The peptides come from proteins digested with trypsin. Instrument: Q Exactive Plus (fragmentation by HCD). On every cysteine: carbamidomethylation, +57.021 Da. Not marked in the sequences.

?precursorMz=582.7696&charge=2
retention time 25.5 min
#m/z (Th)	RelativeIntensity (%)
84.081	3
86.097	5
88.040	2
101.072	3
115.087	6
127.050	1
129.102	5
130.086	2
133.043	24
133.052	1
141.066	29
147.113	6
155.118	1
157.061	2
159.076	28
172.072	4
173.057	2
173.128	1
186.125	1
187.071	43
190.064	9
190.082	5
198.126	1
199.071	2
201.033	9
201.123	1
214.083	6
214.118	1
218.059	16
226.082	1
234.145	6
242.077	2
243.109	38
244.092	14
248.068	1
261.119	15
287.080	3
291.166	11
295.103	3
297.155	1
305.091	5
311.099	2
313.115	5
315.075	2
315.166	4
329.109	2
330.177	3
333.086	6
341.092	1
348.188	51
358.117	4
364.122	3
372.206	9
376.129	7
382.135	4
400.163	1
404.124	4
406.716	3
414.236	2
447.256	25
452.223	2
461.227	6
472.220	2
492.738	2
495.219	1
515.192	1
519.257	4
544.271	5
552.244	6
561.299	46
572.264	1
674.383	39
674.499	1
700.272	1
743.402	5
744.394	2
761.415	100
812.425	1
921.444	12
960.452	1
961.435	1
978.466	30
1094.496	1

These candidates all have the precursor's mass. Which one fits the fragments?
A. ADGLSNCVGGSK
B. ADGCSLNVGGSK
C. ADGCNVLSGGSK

B (ADGCSLNVGGSK).

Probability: 0.99
Assigned peaks:
- 147.113: y1
- 234.145: y2
- 291.166: y3
- 348.188: y4
- 447.256: y5
- 561.299: y6
- 674.383: y7
- 761.415: y8
- 921.444: y9
- 461.227: y9++
- 978.466: y10
- 187.071: b2
- 244.092: b3
- 404.124: b4
- 129.102: y1-H2O
- 130.086: y1-NH3
- 330.177: y4-H2O
- 544.271: y6-NH3
- 743.402: y8-H2O
- 744.394: y8-NH3
- 372.206: y8-H2O++
- 452.223: y9-H2O++
- 960.452: y10-H2O
- 961.435: y10-NH3
- 226.082: b3-H2O
- 700.272: b7-H2O
- 159.076: a2
- 376.129: a4
- 173.057: internal DG
- 173.128: internal SL-CO
- 186.125: internal NV-CO
- 190.064: internal GC-CO
- 201.123: internal SL
- 214.118: internal NV
- 218.059: internal GC
- 248.068: internal CS
- 287.080: internal GCS-H2O
- 297.155: internal SLN-H2O
- 305.091: internal GCS
- 315.166: internal SLN
- 333.086: internal DGC
- 414.236: internal SLNV
- 84.081: immonium K-NH3
- 86.097: immonium L/I
- 88.040: immonium D
- 133.043: immonium C(cam)